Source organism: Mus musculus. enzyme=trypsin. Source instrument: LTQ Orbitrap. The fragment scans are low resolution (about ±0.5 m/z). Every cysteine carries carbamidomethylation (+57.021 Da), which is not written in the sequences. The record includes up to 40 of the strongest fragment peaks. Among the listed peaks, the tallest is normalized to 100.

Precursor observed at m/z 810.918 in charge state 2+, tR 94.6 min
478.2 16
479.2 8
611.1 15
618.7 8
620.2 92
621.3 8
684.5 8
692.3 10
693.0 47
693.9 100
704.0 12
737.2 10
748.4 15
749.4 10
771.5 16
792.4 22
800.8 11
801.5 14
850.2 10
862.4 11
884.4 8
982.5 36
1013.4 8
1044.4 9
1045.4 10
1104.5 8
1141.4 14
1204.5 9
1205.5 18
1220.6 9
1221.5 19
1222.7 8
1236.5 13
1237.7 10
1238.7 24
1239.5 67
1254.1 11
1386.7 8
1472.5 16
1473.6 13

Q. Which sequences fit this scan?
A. SFFPEEISSMVLTK[Label:13C(6)] - 99%

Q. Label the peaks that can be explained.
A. 620.2 y11(2+), 684.5 y6, 693.9 y12(2+), 737.2 b6, 771.5 y7, 850.2 b7, 884.4 y8, 1013.4 y9, 1221.5 y11-18, 1236.5 b11-18, 1239.5 y11, 1386.7 y12